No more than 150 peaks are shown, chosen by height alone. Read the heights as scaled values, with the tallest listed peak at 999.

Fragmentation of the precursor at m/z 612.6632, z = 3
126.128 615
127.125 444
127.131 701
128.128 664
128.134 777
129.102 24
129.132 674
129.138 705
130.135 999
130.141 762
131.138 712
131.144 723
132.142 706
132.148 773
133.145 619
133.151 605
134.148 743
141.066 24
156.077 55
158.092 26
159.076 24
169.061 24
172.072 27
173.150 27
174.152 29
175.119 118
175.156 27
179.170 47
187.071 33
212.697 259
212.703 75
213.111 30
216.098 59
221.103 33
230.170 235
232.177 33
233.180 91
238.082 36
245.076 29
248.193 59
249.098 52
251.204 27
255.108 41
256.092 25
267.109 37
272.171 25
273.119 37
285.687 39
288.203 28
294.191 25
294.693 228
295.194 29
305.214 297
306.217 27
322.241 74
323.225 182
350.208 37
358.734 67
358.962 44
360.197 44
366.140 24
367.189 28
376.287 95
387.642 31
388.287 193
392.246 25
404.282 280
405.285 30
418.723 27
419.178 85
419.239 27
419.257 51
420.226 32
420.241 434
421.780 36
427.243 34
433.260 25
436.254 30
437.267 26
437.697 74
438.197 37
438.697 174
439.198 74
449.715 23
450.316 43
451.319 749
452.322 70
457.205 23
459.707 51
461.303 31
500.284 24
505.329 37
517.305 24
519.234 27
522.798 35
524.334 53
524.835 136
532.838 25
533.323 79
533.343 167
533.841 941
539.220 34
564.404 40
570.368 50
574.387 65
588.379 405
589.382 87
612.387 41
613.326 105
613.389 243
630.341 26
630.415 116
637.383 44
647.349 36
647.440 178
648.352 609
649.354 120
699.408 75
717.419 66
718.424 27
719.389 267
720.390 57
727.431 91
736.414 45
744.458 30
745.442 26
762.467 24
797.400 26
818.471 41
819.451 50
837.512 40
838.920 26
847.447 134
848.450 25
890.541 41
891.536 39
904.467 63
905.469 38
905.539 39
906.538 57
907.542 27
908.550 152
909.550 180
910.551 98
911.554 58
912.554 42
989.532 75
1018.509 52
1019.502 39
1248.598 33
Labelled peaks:
* 451.319 = y1 +K(tmtpro)
* 588.379 = y2 +H
* 294.693 = y2++
* 717.419 = y3 +E
* 818.471 = y4 +T
* 989.532 = y6 +GN
* 404.282 = b1 +(tmtpro)-V
* 533.323 = b2 +E
* 648.352 = b3 +D
* 719.389 = b4 +A
* 847.447 = b5 +Q
* 904.467 = b6 +G
* 1018.509 = b7 +N
* 1248.598 = b9 +TE
* 570.368 = y2-H2O
* 699.408 = y3-H2O
* 350.208 = y3-H2O++
* 630.341 = b3-H2O
* 376.287 = a1
* 505.329 = a2
* 819.451 = a5
* 255.108 = internal GNT-H2O
* 273.119 = internal GNT
* 305.214 = whole tag
* 126.128 = reporter
* 127.125 = reporter
* 127.131 = reporter
* 128.128 = reporter
* 128.134 = reporter
* 129.132 = reporter
* 129.138 = reporter
* 130.135 = reporter
* 130.141 = reporter
* 131.138 = reporter
* 131.144 = reporter
* 132.142 = reporter
* 132.148 = reporter
* 133.145 = reporter
* 133.151 = reporter
* 134.148 = reporter
* 295.194 = y2++ M+1
* 306.217 = whole tag M+1
* 405.285 = b1 M+1
* 452.322 = y1 M+1
* 589.382 = y2 M+1
* 649.354 = b3 M+1
* 718.424 = y3 M+1
* 720.390 = b4 M+1
* 848.450 = b5 M+1
* 905.469 = b6 M+1
ID: (tmtpro)-VEDAQGNTEHK(tmtpro)
Confidence: almost certain, 99%
Share of listed intensity explained: 69%
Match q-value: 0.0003
Measured neutral mass: 1834.968 Da
Order not fixed by the main ion series: none

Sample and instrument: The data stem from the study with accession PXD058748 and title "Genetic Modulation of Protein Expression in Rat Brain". organism=Rattus norvegicus. The sample: material: whole brain. Digestion enzyme: trypsin. Acquisition: HCD on Orbitrap Fusion.